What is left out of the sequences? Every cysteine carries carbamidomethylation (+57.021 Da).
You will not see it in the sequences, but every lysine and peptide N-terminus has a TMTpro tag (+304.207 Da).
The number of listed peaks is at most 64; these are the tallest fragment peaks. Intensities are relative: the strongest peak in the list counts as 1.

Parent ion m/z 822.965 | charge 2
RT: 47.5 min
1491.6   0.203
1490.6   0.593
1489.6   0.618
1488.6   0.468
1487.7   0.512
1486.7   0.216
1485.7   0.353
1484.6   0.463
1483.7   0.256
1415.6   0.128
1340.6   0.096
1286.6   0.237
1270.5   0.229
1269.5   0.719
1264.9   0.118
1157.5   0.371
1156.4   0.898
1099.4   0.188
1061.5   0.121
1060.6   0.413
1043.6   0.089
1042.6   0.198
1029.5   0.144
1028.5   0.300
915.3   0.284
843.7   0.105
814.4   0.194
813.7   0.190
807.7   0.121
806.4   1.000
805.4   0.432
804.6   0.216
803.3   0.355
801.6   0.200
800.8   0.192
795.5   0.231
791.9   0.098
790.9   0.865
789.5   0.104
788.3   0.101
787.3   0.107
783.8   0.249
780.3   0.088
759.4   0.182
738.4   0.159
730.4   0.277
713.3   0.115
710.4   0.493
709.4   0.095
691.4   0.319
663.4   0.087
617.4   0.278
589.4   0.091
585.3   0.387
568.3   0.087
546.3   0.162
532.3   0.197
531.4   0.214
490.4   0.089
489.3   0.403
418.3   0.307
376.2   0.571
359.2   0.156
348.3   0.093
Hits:
1. AIGALTTQPESPR, near certain
Modified residues: only the fixed ones; Calculated mass: 1643.9167 Da; From protein: Synaptic vesicle glycoprotein 2A (SV2A, Q7L0J3); Location: 347-359; Taxon: Homo sapiens; Precursor neutral mass: 1643.915 Da; Termini: one end was not made by the enzyme
Matched peaks: 359.2 [y3+], 585.3 [y5+], 713.3 [y6+], 814.4 [y7+], 915.3 [y8+], 1028.5 [y9+], 1099.4 [y10+], 1156.4 [y11+], 1269.5 [y12+], 376.2 [b1+], 489.3 [b2+], 546.3 [b3+], 617.4 [b4+], 730.4 [b5+], 1060.6 [b8+], 1286.6 [b10+], 568.3 [y5-NH3+], 1042.6 [b8-H2O+], 348.3 [a1+], 589.4 [a4+], 490.4 [b2+ isotope], 1029.5 [y9+ isotope], 1061.5 [b8+ isotope], 1157.5 [y11+ isotope], 1270.5 [y12+ isotope]

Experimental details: The sample is from Homo sapiens. Experimental condition: material: retina (macular punch inferior to fovea); mixed in multiplex: post-mortem interval 12 h and 18 h, 7 donors; fraction: high pH fraction 23% acetonitrile. The enzyme used for digestion was trypsin. The mass spectrometer used was Orbitrap Eclipse, with CID as the fragmentation method. Fragment m/z values are accurate only to about 0.5.